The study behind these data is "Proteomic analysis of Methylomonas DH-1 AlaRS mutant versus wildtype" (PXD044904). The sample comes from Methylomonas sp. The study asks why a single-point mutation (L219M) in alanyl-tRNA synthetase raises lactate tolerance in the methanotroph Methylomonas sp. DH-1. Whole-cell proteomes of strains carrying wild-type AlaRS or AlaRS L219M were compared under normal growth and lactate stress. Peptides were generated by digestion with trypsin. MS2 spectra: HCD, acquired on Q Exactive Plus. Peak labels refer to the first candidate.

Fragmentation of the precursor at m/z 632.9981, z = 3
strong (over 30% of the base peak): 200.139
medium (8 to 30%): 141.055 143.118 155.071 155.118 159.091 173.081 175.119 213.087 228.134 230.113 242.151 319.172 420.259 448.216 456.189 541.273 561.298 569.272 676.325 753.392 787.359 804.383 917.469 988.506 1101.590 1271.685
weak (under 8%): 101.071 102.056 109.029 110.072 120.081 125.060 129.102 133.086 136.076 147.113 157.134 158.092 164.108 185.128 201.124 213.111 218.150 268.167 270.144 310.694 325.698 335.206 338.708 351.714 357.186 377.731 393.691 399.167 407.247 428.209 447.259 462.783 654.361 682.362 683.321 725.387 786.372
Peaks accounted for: 175.119 [y1 +R], 319.172 [y3 +SG], 448.216 [y4 +E], 561.298 [y5 +L], 676.325 [y6 +D], 804.383 [y7 +Q], 917.469 [y8 +L], 988.506 [y9 +A], 1101.590 [y10 +L], 1271.685 [y12 +GL], 228.134 [b2 +[+57.0215]-GL], 683.321 [b6], 158.092 [y1-NH3], 786.372 [y7-H2O], 787.359 [y7-NH3], 393.691 [y7-H2O 2+], 200.139 [a2], 157.134 [internal-LA-CO], 185.128 [internal-LA], 213.087 [internal-PD], 242.151 [internal-LQ], 399.167 [internal-PDW], 456.189 [internal-PDWG], 569.272 [internal-PDWGL], 101.071 [imm(Q)], 102.056 [imm(E)], 159.091 [imm(W)]
Hits:
  [+57.0215]-GLPDWGLLALQDLESGR - medium, 70%
Neutral mass: 1895.972 Da